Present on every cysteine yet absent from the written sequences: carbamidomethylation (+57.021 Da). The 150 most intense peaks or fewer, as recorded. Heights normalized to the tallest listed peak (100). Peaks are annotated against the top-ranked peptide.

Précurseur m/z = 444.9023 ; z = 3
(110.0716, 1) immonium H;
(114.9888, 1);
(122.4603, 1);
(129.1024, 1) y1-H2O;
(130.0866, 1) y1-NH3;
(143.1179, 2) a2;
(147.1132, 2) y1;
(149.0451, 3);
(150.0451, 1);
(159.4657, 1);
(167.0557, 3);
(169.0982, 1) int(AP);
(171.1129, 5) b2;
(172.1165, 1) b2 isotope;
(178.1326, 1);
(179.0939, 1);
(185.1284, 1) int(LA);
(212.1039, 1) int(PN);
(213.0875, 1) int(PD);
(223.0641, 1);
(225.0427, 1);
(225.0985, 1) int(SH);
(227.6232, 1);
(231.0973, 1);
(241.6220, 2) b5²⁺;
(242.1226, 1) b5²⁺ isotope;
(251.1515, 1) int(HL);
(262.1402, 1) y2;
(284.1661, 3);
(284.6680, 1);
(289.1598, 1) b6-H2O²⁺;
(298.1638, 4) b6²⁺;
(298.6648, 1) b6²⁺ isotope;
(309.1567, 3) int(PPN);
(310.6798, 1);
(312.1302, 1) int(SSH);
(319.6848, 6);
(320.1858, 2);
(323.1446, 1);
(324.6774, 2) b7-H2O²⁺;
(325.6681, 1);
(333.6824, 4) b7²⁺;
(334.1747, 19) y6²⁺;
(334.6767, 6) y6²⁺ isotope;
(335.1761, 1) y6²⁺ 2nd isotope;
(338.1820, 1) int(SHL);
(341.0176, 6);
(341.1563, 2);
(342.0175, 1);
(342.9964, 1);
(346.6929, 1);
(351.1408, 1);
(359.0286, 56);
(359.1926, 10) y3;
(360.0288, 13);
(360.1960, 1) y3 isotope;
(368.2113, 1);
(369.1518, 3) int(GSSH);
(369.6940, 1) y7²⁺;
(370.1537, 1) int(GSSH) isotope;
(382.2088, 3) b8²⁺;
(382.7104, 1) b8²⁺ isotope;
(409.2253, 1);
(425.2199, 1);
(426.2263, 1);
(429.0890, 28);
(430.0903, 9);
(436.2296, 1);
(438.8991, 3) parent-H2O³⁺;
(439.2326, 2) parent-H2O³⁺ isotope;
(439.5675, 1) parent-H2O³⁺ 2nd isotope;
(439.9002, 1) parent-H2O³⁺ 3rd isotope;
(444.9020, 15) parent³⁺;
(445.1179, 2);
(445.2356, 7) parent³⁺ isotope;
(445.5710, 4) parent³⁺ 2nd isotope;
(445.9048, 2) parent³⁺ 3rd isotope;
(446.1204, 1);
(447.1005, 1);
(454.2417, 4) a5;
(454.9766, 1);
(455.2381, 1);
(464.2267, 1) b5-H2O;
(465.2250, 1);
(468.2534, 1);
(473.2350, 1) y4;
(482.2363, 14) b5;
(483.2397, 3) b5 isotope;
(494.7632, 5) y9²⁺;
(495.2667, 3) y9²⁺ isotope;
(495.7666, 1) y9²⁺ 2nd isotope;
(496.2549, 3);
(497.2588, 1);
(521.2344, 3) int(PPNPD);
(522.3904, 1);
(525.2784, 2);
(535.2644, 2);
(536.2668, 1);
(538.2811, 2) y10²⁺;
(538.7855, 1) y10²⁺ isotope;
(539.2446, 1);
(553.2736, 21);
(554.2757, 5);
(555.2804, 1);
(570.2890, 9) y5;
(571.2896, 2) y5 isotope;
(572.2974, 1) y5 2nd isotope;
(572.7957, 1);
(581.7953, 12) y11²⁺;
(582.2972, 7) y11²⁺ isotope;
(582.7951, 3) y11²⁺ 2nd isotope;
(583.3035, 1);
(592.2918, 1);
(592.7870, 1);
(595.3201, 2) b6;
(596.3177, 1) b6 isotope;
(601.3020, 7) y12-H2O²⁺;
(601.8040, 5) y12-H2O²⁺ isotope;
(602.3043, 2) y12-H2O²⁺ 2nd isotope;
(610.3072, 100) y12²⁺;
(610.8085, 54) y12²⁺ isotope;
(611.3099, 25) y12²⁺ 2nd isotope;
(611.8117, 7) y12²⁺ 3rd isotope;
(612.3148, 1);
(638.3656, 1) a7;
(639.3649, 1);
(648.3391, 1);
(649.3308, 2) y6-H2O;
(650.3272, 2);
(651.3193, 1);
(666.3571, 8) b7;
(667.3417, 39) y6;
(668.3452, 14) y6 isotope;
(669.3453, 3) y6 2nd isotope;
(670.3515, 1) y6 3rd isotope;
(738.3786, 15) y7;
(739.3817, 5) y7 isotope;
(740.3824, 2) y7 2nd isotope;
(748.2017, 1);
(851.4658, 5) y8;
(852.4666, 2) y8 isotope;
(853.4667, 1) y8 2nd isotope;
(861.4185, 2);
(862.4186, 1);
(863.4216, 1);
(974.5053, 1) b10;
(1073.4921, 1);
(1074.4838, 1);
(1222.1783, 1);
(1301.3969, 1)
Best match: IGSSHLAPPNPDK (99%)
Elemental formula: C58H93N17O19
Share of listed intensity explained: 71%
Cleavages seen: 12 of 12
Protein match: Calcipressin-1 (RCAN1, P53805)
Taxon: Homo sapiens
Order not shown by the fragments: none

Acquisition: The sample is from Homo sapiens. Fragmented using HCD.